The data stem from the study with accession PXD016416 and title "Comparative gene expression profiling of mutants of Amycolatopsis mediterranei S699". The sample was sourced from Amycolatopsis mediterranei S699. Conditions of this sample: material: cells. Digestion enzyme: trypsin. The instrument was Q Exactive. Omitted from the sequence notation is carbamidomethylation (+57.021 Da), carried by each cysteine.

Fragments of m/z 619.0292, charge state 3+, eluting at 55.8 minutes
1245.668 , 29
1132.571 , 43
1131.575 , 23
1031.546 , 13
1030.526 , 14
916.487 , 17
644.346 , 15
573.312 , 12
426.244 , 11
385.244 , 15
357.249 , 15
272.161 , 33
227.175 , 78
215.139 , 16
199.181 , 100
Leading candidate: LLITGIITDASLAFHAAK
Assignment confidence: 0.90
Modified residues: none | Formula: C86H143N21O24 | Calculated mass: 1854.0615 Da | Precursor error: +2.3 ppm | Share of listed intensity explained: 73% | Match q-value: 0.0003 | Taxon: Amycolatopsis mediterranei | Precursor neutral mass: 1854.066 Da
Fragment matches:
y4: 426.244
y5: 573.312
y6: 644.346
y10: 1030.526
y11: 1131.575
b2: 227.175
y3-NH3: 272.161
a2: 199.181
internal IT: 215.139
internal LITG: 385.244